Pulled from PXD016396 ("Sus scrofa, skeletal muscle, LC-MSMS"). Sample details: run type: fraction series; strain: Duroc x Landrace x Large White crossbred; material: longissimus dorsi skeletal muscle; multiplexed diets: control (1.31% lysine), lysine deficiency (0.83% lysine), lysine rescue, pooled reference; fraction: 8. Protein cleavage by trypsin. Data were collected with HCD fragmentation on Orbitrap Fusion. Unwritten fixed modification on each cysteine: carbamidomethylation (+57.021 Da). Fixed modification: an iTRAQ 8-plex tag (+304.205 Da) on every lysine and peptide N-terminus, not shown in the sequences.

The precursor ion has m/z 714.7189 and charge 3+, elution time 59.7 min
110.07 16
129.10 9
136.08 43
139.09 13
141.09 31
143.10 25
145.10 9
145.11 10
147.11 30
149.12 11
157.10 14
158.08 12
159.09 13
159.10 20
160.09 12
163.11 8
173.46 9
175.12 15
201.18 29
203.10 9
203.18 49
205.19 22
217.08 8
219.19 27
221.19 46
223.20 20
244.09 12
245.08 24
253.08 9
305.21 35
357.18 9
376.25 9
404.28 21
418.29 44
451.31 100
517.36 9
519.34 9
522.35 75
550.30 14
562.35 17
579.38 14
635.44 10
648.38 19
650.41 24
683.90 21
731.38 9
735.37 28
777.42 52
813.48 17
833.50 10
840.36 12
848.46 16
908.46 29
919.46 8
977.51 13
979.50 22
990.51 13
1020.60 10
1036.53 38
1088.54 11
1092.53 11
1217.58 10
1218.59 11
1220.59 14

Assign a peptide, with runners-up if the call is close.
LTEEMAGLDENIAK
Probability correct: 99%

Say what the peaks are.
451.31	y1
522.35	y2
777.42	b4
418.29	b1
1036.53	b7
908.46	b5
979.50	b6
648.38	b3
635.44	y3
519.34	b2